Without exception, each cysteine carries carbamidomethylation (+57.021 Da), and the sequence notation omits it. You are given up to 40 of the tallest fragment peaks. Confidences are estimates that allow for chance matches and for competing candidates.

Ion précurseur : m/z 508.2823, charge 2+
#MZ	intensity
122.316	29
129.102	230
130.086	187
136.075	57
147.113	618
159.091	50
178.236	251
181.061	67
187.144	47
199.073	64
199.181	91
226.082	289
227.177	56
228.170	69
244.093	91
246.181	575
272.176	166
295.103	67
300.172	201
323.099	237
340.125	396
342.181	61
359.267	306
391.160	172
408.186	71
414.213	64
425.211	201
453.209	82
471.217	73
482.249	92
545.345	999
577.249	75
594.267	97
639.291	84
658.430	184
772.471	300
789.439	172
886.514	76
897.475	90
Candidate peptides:
* ENNIWIVK (very high)
Molecular formula: C47H74N12O13
Explained intensity: 72%
Bonds covered: 7 of 7
Stretches of unproven order: none
Matched peaks: {"545.345": "y4", "147.113": "y1", "246.181": "y2", "340.125": "b3-H2O", "359.267": "y3", "772.471": "y6", "226.082": "b2-H2O", "129.102": "y1-H2O", "300.172": "internal IW", "130.086": "y1-NH3", "658.430": "y5", "272.176": "internal IW-CO", "244.093": "b2", "639.291": "b5-H2O", "453.209": "b4-H2O", "886.514": "y7", "471.217": "b4", "228.170": "y2-H2O", "414.213": "internal NIW", "159.091": "immonium W"}

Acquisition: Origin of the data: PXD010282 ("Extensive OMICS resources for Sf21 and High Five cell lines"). Species in the dataset: Spodoptera frugiperda and Trichoplusia ni. The sample: strain: High Five; material: cells; extract: tryptic peptides, high pH reversed-phase prefractionated; method: MaxQuant Andromeda peak list, HCD FTMS. Peptides were produced with trypsin as the protease. Fragment m/z values are singly charged equivalents where a charge could be assigned, and as recorded otherwise.